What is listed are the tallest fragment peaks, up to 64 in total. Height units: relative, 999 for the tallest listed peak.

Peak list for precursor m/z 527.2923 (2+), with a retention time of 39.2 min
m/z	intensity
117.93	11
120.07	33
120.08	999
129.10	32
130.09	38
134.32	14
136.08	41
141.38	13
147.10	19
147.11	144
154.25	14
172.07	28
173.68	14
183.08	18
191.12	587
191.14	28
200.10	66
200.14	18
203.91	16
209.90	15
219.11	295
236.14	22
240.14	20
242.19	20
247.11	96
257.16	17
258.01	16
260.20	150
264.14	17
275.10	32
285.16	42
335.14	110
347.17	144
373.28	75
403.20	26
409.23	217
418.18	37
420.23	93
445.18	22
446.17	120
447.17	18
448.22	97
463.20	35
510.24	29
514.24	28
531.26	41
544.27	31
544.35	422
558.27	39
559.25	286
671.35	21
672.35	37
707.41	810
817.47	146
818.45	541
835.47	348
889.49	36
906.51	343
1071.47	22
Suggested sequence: FAQYGNILK
Probability correct: 0.99
Alternatives: none
PTMs: none
Mass error: +4.3 ppm
Matched intensity: 77%
From protein: Nucleoporin NUP35 (NUP35, Q8NFH5)
Position in protein: 193-201
Organism: Homo sapiens
Ion assignments: 147.11 (y1), 260.20 (y2), 373.28 (y3), 544.35 (y5), 707.41 (y6), 835.47 (y7), 906.51 (y8), 219.11 (b2), 347.17 (b3), 129.10 (y1-H2O), 130.09 (y1-NH3), 242.19 (y2-H2O), 818.45 (y7-NH3), 889.49 (y8-NH3), 191.12 (a2), 172.07 (int GN), 200.10 (int AQ), 285.16 (int GNI), 335.14 (int YGN), 448.22 (int YGNI), 463.20 (int QYGN), 120.08 (imm F), 136.08 (imm Y)

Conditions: The sample was prepared from Homo sapiens. Fragment ions were generated by HCD.